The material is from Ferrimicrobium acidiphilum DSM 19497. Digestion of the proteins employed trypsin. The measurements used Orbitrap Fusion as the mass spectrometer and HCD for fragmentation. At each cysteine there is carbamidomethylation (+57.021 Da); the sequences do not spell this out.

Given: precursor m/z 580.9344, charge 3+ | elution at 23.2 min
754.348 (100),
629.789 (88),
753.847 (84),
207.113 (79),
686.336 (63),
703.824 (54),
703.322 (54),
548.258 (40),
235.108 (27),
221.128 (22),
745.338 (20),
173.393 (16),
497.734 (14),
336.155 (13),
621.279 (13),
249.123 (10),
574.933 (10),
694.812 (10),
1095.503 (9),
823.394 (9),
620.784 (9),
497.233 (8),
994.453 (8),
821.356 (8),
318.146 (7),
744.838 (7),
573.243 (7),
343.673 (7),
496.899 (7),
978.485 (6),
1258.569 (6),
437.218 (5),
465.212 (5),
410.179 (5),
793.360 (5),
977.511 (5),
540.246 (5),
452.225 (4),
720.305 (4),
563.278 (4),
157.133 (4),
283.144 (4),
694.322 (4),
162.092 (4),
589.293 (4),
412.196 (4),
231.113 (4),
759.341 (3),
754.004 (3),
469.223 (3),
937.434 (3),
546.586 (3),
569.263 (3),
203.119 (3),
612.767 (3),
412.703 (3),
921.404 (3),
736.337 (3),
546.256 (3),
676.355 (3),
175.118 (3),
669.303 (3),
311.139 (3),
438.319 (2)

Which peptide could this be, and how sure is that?
- SFTFYTGNHPHNYR (confidence 99%)

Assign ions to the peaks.
754.35 = y12^2+ iso1; 629.79 = y10^2+; 753.85 = y12^2+; 207.11 = a2; 686.34 = y5; 703.82 = y11^2+ iso1; 703.32 = y11^2+; 548.26 = y9^2+; 235.11 = b2; 221.13 = internal FT-28; 745.34 = y12-17^2+; 497.73 = y8^2+; 336.16 = b3; 621.28 = y10-17^2+; 249.12 = internal FT; 574.93 = prec-18^3+; 694.81 = y11-17^2+; 1095.50 = y9; 823.39 = y6; 620.78 = y10-18^2+; 994.45 = y8; 318.15 = b3-18; 744.84 = y12-18^2+; 343.67 = y5^2+; 1258.57 = y10; 465.21 = b4-18; 410.18 = internal TGNH; 452.23 = y3; 283.14 = internal FY-28; 694.32 = y11-18^2+; 412.20 = y6^2+; 231.11 = internal FT-18; 469.22 = y7^2+; 937.43 = y7; 175.12 = y1; 669.30 = y5-17; 311.14 = internal FY